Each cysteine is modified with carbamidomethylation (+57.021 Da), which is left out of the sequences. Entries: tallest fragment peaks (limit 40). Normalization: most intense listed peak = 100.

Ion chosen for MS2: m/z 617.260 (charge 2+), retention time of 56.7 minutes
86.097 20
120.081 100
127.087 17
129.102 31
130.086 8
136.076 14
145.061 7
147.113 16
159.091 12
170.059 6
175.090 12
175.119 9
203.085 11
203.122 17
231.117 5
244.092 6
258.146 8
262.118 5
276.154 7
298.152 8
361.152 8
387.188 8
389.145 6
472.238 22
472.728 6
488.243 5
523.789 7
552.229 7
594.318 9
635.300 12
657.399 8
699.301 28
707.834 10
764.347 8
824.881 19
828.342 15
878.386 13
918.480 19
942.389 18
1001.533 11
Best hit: SGFNEFM(+15.99)EEK
Confidence: almost certain, 99%
PTMs: oxidation on M7
Backbone bonds with an ion: 7 of 9
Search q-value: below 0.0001
Species: Bacillus atrophaeus
Observed mass: 1232.505 Da
Residues whose order the peaks leave open: S1-G2, M7-E8
Fragment assignments: 120.081 Imm-F, 129.102 y1-H2O, 130.086 y1-NH3, 145.061 b2, 147.113 y1, 244.092 internal NE, 258.146 y2-H2O, 262.118 internal FN, 276.154 y2, 387.188 y3-H2O, 389.145 b4-NH3, 552.229 y4, 635.300 y5-CH4SO, 699.301 y5, 764.347 y6-CH4SO, 828.342 y6, 878.386 y7-CH4SO, 942.389 y7

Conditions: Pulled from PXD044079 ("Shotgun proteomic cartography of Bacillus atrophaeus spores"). Taxon: Bacillus atrophaeus ATCC 9372. The sample: strain: ATCC 9372; material: spores; extract: SDS-PAGE single band, trypsin digest. Cleaved with trypsin. Acquisition was done on Q Exactive HF.